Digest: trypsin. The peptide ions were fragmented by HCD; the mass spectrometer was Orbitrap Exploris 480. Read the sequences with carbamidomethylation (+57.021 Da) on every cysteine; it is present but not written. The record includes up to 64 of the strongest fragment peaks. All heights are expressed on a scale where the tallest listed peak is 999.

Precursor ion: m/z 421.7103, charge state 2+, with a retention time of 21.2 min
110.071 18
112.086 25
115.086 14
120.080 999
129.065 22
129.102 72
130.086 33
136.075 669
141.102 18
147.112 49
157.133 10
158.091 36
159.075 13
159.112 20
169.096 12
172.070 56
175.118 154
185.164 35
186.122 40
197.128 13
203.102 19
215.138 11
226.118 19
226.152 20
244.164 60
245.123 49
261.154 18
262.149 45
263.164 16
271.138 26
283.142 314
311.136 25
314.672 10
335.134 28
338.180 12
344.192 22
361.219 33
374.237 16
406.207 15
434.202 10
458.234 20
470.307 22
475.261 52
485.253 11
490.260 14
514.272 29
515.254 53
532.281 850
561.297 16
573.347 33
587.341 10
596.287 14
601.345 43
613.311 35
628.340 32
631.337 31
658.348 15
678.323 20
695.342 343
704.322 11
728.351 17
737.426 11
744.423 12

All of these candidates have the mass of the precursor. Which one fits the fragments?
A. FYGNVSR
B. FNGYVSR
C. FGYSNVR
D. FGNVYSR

Chosen: A (FYGNVSR). Ion matches (b and y): 7 for A, 4 for B, 3 for C and 3 for D.

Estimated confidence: secure
Interpreted peaks: 175.118 is y1 +R | 262.149 is y2 +S | 361.219 is y3 +V | 475.261 is y4 +N | 532.281 is y5 +G | 695.342 is y6 +Y | 311.136 is b2 +FY | 158.091 is y1-NH3 | 245.123 is y2-NH3 | 344.192 is y3-NH3 | 458.234 is y4-NH3 | 514.272 is y5-H2O | 515.254 is y5-NH3 | 678.323 is y6-NH3 | 283.142 is a2 | 172.070 is int. GN | 271.138 is int. GNV | 335.134 is int. YGN | 434.202 is int. YGNV | 112.086 is Imm-R-NH3 | 120.080 is Imm-F | 136.075 is Imm-Y